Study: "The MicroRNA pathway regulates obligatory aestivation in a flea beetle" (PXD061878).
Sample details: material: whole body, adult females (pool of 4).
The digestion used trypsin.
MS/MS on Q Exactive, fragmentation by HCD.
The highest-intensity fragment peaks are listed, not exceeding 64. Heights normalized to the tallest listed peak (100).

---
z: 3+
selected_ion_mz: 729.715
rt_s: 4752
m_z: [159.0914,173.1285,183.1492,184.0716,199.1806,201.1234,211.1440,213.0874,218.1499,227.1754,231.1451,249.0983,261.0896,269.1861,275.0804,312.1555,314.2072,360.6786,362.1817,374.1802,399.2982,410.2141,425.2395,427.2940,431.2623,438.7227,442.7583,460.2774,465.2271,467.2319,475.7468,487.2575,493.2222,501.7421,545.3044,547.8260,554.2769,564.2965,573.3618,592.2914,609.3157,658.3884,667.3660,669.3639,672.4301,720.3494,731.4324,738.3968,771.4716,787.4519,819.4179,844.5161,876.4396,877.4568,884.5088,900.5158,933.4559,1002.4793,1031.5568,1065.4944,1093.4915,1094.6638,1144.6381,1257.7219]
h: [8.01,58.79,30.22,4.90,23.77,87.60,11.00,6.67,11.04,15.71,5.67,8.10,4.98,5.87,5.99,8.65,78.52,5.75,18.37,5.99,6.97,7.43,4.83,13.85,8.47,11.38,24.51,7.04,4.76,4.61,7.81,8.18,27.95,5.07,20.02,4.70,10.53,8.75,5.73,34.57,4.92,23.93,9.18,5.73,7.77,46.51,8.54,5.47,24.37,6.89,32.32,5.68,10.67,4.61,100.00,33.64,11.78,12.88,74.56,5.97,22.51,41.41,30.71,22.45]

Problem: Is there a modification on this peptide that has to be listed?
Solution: Yes, it bears cyclisation to pyroglutamate on the N-terminus and carbamidomethylation on C10.

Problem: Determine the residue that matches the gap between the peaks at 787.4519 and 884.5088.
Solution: The match is proline (P): gap 97.0569, residue mass 97.0528.

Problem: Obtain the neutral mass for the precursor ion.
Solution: From (m/z − 1.00728) × 3 we get 2186.123 Da.

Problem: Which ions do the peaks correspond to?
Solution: y2+ at 218.1499, y4+ at 460.2774, y5+ at 573.3618, y6+ at 672.4301, y7+ at 787.4519, y8+ at 884.5088, y8++ at 442.7583, y10++ at 547.8260, b2+ at 249.0983, b3+ at 362.1817, b4+ at 493.2222, b5+ at 592.2914, b6+ at 720.3494, b6++ at 360.6786, b7+ at 819.4179, b7++ at 410.2141, b8+ at 876.4396, b8++ at 438.7227, b9+ at 933.4559, b9++ at 467.2319, b10+ at 1093.4915, y2-NH3+ at 201.1234, y3-NH3+ at 314.2072, a4+ at 465.2271, a5+ at 564.2965, a10+ at 1065.4944, internal PL-CO at 183.1492, internal PL at 211.1440, internal PD at 213.0874, internal GGC[Carbamidomethyl] at 275.0804, internal PDV at 312.1555, internal LPDV at 425.2395, internal PDVLEL at 667.3660

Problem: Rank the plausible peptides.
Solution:
  [Gln->pyro-Glu]-QHLMVQVGGC[Carbamidomethyl]PLPDVLELAK | confident
Probably mixed in: TVLIMELINNVAK, 2+, precursor 729.42. Ions: b4+ at 427.2940, y4+ at 431.2623, y5+ at 545.3044, y6+ at 658.3884, y7+ at 771.4716, y8+ at 900.5158, y9+ at 1031.5568, y10+ at 1144.6381, y11+ at 1257.7219